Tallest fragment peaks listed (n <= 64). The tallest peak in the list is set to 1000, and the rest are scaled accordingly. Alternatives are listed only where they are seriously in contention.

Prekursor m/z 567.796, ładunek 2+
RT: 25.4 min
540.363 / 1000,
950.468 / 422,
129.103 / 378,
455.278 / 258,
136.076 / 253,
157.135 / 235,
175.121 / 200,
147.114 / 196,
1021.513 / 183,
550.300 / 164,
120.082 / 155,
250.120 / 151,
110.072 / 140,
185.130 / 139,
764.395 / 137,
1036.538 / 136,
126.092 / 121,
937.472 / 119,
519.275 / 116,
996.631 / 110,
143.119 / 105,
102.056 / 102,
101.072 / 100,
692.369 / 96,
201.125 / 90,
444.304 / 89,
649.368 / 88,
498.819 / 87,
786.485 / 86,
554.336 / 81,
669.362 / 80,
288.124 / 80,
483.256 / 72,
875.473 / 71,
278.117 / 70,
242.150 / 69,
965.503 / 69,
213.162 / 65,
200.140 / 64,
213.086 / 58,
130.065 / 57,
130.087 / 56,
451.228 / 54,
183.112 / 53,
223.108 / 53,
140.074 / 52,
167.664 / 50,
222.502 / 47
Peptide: LAGEDVFLDR
ID confidence: confident
Elemental formula: C50H79N13O17
From protein: Stage III sporulation protein AA (DEACI_2492, A0A8S0X621)
Position in protein: 69-78
Labelled peaks:
  102.056 imm(E)
  120.082 imm(F)
  157.135 a2
  175.121 y1
  185.130 b2
  242.150 b3
  550.300 y4
  649.368 y5
  764.395 y6
  950.468 y8
  1021.513 y9

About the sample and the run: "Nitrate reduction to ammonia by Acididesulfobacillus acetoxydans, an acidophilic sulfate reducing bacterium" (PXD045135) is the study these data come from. The analysed material came from Acididesulfobacillus acetoxydans. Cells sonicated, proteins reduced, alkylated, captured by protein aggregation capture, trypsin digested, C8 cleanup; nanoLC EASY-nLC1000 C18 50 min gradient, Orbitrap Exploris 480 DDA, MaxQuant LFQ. The sample: strain: DSM 29876; material: cells; medium: anoxic basal medium with glycerol and yeast extract; time: mid-exponential phase; treatment: nitrate as electron acceptor (20 mM nitrate). Enzymatic digestion was performed using trypsin. Instrument: Orbitrap Exploris 480 (fragmentation by HCD).